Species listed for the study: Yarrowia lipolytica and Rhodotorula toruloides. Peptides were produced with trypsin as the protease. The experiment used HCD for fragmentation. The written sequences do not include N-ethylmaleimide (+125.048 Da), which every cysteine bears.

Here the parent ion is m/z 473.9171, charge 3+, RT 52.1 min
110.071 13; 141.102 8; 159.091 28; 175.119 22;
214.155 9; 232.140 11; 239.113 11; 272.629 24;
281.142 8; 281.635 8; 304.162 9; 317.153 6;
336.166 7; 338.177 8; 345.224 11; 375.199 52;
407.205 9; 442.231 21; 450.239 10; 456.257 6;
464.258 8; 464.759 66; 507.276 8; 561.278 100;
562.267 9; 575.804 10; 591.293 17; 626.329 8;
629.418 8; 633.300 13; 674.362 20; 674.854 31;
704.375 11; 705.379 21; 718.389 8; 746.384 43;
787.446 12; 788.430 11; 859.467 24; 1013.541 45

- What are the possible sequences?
  APTHPELLWAQ(deam)R
Conf.: 99%
Not ruled out: none in contention

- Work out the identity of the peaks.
  110.07 = immonium H | 141.10 = a2 | 159.09 = immonium W | 175.12 = y1 | 239.11 = int. TH | 272.63 = y4-NH3^2+ | 281.14 = y4^2+ | 304.16 = y2 | 317.15 = b6^2+ | 336.17 = int. PTH | 375.20 = y3 | 407.21 = b4 | 450.24 = y7-NH3^2+ | 507.28 = y8^2+ | 561.28 = y4 | 575.80 = y9^2+ | 626.33 = y10^2+ | 633.30 = b6 | 674.36 = y5 | 674.85 = y11^2+ | 718.39 = a7 | 746.38 = b7 | 787.45 = y6 | 859.47 = b8 | 1013.54 = y8

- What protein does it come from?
  RHTO0S03e07624g1_1 (RHTO0S_03e07624g, A0A061AL15, Rhodotorula toruloides), residues 2 to 13; number of other genes with the same peptide: 2.

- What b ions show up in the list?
  b4, b6, b7 and b8.